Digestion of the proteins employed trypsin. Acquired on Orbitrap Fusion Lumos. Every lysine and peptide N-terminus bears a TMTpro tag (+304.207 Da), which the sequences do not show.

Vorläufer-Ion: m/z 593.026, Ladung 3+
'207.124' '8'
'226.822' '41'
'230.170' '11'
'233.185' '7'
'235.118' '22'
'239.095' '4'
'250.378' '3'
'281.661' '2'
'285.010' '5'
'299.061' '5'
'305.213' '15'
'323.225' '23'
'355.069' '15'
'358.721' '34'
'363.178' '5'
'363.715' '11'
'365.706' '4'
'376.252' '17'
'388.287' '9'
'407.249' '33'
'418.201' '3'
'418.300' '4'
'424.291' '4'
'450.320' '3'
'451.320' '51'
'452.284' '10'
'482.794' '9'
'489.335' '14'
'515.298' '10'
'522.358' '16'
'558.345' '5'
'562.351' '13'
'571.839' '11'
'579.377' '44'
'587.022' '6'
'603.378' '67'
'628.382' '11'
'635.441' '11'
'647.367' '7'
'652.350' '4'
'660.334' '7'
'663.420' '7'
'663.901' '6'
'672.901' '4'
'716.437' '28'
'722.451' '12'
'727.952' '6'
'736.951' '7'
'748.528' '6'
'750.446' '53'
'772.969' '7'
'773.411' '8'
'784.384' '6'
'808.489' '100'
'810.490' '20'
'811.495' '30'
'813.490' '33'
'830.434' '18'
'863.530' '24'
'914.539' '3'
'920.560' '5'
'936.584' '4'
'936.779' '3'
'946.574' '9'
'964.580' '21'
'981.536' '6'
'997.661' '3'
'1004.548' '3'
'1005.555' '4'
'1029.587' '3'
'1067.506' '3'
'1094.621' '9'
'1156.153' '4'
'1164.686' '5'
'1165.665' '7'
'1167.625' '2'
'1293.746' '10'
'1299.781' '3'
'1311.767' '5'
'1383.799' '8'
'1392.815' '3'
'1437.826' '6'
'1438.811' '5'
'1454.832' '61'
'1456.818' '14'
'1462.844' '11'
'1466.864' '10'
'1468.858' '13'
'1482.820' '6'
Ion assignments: y1+ +K = 451.320, y2+ +Q = 579.377, y3+ +H = 716.437, y3++ = 358.721, y4+ +P = 813.490, y4++ = 407.249, y5+ +T = 914.539, b1+ +A = 376.252, b2+ +L = 489.335, b3+ +N = 603.378, b4+ +F = 750.446, b5+ +L = 863.530, b6+ +T = 964.580, y2-NH3+ = 562.351, y9-H2O+ = 1383.799, b6-H2O+ = 946.574, a4+ = 722.451, a6+ = 936.584, p-H2O+++ = 587.022, internal PHQ = 363.178, intact tag = 305.213
Possible sequences:
1) ALNFLTPHQK (0.99)
Modified residues: only the fixed ones
Elemental formula: C70[13C]14H135N17[15N]4O20
Matched intensity: 41%
Bonds covered: 9 of 9
Precursor neutral mass: 1776.056 Da
Stretches of unproven order: none
Likely interfering peptide: LNDTSIGIELENR, charge 3, m/z 593.33; its peaks: y3+ = 418.201, b3+ = 647.367, y5+ = 660.334, y6+ = 773.411, y7+ = 830.434, b7+ = 1005.555